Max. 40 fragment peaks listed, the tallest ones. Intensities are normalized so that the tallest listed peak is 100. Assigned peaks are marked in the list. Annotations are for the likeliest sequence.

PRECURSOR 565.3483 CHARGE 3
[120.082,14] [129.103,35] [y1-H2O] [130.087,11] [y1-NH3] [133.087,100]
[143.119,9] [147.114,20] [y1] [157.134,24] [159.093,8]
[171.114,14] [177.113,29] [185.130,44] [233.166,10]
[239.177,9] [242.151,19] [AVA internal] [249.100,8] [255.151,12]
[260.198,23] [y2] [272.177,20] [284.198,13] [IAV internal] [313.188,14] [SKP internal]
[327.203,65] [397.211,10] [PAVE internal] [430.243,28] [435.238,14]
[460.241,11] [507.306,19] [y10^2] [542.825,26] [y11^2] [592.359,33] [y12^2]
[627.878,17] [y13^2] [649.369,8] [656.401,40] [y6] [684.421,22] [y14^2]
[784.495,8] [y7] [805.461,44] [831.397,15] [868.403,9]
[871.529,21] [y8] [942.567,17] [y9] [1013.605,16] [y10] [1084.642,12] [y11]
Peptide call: [Acetyl]-RKIAVAAASKPAVEIK
Estimated confidence: 90%
Modifications: acetylation on the N-terminus
Calculated mass: 1693.0250 Da
Bond coverage: 11 of 15
Order not shown by the fragments: R1-K2, P11-E14

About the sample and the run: The sample analysed here came from Homo sapiens. Experimental condition: material: cell line. Peptide fragmentation: HCD.